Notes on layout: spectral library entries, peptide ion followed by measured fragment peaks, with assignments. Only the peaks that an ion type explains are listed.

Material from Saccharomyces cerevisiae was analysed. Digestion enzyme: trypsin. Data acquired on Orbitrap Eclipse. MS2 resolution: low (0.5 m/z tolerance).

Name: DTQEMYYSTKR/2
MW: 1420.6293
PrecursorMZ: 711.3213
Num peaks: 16
327.06 8 b3-H2O
404.21 9 y3
474.12 20 b4
491.24 28 y4
653.73 67 y10++
654.26 100 y5
750.23 22 b6-H2O
768.10 8 b6
817.36 67 y6
818.34 22 y6 isotope
931.26 8 b7
948.39 76 y7
949.30 25 y7 isotope
1077.48 37 y8
1078.47 19 y8 isotope
1205.40 7 y9
Confidence: high